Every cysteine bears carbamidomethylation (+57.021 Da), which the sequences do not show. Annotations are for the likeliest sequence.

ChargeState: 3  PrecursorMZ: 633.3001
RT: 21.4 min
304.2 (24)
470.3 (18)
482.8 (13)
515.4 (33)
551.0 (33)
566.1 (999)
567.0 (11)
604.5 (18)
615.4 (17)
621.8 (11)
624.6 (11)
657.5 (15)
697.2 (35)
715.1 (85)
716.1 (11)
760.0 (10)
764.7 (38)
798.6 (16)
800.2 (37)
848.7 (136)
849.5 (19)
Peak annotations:
304.2  y2
515.4  y8++
551.0  y9++
566.1  y15+++
715.1  y12++
764.7  y13++
800.2  y14++
848.7  y15++
Proposed peptide: SDPAVDNVAPLRDEDER (99%)
Modifications: none
Intensity explained: 87%
Cleavages seen: 7 of 16
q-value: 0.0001
Source protein: Uncharacterized protein (Tb07.13M20.300, Q57YB5)
Neutral mass: 1896.878 Da
Order not fixed by the main ion series: S1-D2, D6-V8, P10-D15, E16-R17

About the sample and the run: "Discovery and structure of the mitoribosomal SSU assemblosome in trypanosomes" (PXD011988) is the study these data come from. The biological source of the sample is Trypanosoma brucei brucei TREU927. Sample conditions: strain: TREU927; material: affinity-purified mitoribosomal small subunit assembly intermediate. Enzyme: trypsin. Recorded on LTQ Orbitrap Elite. The fragment scans are low resolution (about ±0.5 m/z).